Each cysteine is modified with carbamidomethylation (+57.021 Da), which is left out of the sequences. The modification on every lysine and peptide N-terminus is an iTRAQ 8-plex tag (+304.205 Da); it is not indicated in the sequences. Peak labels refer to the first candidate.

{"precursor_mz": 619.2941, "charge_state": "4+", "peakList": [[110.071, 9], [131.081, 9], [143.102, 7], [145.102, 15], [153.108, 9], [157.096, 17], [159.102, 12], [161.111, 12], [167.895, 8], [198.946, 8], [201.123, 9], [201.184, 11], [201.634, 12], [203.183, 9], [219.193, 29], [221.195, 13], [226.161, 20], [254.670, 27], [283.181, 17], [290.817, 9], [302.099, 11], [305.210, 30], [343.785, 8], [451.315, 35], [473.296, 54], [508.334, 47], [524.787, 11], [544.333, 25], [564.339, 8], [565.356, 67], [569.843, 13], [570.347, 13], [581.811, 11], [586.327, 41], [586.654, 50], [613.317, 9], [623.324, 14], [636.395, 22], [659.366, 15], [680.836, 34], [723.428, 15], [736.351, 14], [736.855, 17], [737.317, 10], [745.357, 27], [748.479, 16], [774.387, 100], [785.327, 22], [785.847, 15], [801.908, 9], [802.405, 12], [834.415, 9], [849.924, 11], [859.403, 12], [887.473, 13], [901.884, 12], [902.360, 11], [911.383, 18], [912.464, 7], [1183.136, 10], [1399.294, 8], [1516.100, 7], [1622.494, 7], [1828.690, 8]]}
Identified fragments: y1 +K (451.315); y1++ (226.161); y2 +G (508.334); y2++ (254.670); y3 +G (565.356); y3++ (283.181); y4 +A (636.395); y5 +S (723.428); y8++ +HST (524.787); y9++ +N (581.811); b2 +PA (473.296); b3 +A (544.333); b4 +D (659.366); b5 +D (774.387); b6 +L (887.473); y10-H3PO4++ (623.324); y11-H3PO4++ (680.836); y12-H3PO4++ (745.357); y12-H2O++ (785.327); y12-NH3++ (785.847); y13-H3PO4++ (801.908); y14-H3PO4++ (859.403); b14-NH3++ (911.383); immonium H (110.071); whole tag (305.210); y13-H3PO4++ 13C (802.405)
Rank 1: PAADDLEDT[Phospho]NHSTSAGGK
Est. probability: 85%
Alternative assignments: PAADDLEDTNHS[Phospho]TSAGGK (10%)
PTMs: phosphorylation on T9 | Monoisotopic mass: 2473.1584 Da | Mass error: -4.5 ppm | Explained intensity: 58% | Cleavages seen: 12 of 17 | Taxon: Phaeodactylum tricornutum

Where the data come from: Organism: Phaeodactylum tricornutum. The sample: material: cells. The sample was digested using trypsin. What were the spectra measured on? LTQ Orbitrap Velos.